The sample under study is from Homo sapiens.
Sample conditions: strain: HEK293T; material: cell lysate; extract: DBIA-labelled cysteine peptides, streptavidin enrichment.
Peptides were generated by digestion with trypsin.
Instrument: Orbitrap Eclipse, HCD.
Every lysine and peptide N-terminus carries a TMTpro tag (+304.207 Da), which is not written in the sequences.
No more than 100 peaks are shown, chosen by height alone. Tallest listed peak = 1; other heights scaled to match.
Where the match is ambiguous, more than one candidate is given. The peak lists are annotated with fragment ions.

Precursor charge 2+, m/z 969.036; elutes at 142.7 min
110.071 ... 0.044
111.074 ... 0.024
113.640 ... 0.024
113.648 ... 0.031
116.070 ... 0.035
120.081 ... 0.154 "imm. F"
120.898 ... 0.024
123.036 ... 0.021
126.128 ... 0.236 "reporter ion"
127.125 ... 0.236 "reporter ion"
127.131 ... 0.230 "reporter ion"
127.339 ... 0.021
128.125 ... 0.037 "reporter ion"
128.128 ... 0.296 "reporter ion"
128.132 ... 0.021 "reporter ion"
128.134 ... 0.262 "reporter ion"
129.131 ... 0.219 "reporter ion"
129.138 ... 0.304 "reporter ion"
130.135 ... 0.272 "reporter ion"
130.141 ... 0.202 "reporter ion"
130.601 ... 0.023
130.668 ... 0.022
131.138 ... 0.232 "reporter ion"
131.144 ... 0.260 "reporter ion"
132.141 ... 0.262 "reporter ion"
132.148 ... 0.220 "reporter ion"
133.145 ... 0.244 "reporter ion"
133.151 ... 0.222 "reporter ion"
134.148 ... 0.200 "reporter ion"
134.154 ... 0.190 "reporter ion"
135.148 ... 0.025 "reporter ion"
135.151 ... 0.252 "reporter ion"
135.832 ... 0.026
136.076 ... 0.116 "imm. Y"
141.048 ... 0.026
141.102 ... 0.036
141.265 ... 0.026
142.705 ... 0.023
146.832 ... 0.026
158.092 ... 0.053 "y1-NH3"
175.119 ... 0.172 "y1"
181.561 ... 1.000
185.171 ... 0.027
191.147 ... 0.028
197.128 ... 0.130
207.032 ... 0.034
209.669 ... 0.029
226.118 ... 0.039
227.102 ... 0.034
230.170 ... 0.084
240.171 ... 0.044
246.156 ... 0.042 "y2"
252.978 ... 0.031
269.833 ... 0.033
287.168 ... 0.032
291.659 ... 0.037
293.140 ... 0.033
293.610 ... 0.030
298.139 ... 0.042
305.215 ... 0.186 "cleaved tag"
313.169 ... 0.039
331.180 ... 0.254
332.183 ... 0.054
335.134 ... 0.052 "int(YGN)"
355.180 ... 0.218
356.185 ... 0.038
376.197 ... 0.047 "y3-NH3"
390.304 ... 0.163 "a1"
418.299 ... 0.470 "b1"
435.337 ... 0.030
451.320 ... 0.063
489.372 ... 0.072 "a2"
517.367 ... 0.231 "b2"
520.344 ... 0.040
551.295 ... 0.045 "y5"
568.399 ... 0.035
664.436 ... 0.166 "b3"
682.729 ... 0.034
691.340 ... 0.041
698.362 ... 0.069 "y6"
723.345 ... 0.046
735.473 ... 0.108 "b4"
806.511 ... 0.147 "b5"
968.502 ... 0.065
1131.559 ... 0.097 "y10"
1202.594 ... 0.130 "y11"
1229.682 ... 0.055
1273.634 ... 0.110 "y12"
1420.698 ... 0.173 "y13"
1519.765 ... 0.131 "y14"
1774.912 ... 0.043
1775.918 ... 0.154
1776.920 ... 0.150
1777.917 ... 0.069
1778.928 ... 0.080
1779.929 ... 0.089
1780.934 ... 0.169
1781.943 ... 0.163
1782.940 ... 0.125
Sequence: LVFAAYGNVFSAFAR (prob. 99%)
Elemental formula: C87[13C]7H138N20[15N]2O22 | Calculated mass: 1936.0532 Da | Matched intensity: 64% | Bonds covered: 9 of 14 | Protein: WD repeat-containing protein 36 (WDR36, Q8NI36) | Organism: Homo sapiens | Neutral mass: 1936.057 Da